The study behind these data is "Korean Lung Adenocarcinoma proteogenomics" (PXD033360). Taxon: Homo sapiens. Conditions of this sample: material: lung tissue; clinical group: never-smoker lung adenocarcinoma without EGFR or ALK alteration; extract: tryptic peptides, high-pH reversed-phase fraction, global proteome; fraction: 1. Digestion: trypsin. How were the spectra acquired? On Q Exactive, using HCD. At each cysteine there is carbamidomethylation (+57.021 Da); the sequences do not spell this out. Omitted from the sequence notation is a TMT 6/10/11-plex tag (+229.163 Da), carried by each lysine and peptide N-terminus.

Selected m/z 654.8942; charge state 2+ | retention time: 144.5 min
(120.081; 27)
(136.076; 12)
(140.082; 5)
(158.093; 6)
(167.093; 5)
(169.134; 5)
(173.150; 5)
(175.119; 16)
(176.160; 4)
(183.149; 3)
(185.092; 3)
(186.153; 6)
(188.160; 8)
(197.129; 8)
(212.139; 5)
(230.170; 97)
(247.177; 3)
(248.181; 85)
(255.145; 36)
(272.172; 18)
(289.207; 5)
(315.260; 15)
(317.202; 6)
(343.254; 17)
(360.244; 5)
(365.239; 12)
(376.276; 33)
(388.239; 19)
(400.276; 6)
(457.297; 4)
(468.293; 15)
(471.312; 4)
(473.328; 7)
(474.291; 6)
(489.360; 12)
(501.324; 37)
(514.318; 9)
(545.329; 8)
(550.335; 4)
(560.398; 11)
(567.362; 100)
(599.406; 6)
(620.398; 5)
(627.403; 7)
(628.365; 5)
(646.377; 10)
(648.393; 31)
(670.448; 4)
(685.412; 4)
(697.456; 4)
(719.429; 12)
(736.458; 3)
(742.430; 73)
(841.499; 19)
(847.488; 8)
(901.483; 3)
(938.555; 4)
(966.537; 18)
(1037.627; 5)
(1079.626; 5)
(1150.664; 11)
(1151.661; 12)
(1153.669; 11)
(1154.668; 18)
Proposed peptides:
* IGGGIDVPVPR (confident, 99%)
Error: -2.0 ppm | Backbone bonds with an ion: 10 of 10 | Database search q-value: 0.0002 | Protein: Far upstream element-binding protein 2 (KHSRP, Q92945) | Position in protein: 321-331 | Species: Homo sapiens | Stretches of unproven order: none
Annotated peaks:
y1-17: 158.093
y1: 175.119
cleaved tag: 230.170
y2-17: 255.145
y2: 272.172
a1: 315.260
b1: 343.254
b2: 400.276
b3: 457.297
y4: 468.293
b4: 514.318
y5-17: 550.335
y5: 567.362
a5: 599.406
b5: 627.403
precursor-17^2: 646.377
b6: 742.430
b7: 841.499
b8: 938.555
y10: 966.537
b9: 1037.627